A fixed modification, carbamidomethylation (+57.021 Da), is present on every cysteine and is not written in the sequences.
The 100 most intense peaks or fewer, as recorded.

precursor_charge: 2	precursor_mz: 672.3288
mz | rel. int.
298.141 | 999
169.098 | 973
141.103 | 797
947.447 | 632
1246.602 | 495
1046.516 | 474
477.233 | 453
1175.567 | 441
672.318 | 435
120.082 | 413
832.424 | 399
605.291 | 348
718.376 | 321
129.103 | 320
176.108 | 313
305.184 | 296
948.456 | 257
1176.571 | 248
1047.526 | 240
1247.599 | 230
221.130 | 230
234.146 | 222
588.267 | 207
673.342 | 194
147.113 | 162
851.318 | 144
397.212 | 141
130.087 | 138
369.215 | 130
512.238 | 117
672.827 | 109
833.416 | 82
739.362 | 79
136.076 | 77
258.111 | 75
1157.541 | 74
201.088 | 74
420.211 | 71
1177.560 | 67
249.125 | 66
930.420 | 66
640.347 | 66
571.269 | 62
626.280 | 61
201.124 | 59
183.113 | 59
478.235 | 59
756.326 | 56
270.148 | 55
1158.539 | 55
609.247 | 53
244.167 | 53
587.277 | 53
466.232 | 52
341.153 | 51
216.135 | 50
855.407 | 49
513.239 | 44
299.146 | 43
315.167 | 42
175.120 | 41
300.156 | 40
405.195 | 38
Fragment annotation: y1 +K at 147.11 | y2 +S at 234.15 | y3 +A at 305.18 | y4 +D at 420.21 | y5 +G at 477.23 | y6 +Q at 605.29 | y7 +L at 718.38 | y8 +N at 832.42 | y9 +D at 947.45 | y10 +V at 1046.52 | y11 +E at 1175.57 | y12 +A at 1246.60 | b2 +PA at 169.10 | b3 +E at 298.14 | b4 +V at 397.21 | b5 +D at 512.24 | b6 +N at 626.28 | b7 +L at 739.36 | y1-H2O at 129.10 | y1-NH3 at 130.09 | y2-H2O at 216.14 | y6-H2O at 587.28 | y6-NH3 at 588.27 | y9-NH3 at 930.42 | y11-H2O at 1157.54 | a2 at 141.10 | a3 at 270.15 | a4 at 369.22 | internal-AE at 201.09 | internal-AEV at 300.16 | b3 isotope at 299.15 | y5 isotope at 478.24 | b5 isotope at 513.24 | y9 isotope at 948.46 | y10 isotope at 1047.53 | y11-H2O isotope at 1158.54 | y11 isotope at 1176.57 | y12 isotope at 1247.60
Peptide matches:
* PAEVDNLQGDASK	very high
Mods: none; Molecular formula: C55H90N16O23; Calculated mass: 1342.6365 Da; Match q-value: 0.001; Precursor neutral mass: 1342.643 Da; Stretches of unproven order: none

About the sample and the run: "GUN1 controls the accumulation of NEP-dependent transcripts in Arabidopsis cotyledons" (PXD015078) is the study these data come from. The sample originates from Arabidopsis thaliana. Recorded for this sample: strain: Col-0; genotype: wild type; material: seedlings (cotyledons); treatment: lincomycin; time: 6 days after sowing; extract: soluble protein fraction. Protein digestion was performed with trypsin. The instrument in this experiment was Q Exactive.